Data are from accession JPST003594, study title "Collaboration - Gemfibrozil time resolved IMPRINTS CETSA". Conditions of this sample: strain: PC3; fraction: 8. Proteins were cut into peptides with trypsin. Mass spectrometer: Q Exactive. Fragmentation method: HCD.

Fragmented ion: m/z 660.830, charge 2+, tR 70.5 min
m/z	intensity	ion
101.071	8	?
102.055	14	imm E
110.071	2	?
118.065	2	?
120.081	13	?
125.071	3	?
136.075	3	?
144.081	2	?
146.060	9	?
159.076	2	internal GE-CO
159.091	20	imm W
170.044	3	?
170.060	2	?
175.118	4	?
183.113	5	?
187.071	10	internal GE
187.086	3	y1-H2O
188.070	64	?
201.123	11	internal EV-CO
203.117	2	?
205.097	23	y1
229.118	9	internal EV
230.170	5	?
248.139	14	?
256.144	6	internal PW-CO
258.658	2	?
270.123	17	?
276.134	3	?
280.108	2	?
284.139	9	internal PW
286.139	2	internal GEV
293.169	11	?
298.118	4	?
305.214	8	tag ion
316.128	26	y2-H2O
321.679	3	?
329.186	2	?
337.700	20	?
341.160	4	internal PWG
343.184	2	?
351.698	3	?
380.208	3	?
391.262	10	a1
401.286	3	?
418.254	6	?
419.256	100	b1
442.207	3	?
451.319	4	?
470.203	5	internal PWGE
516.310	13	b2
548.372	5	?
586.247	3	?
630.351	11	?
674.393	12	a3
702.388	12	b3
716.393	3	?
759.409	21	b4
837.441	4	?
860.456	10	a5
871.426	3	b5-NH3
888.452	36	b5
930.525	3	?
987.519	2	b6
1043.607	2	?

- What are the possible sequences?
  #1 (tmtpro)-NPWGEVEW, probability 99%

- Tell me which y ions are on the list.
  y1.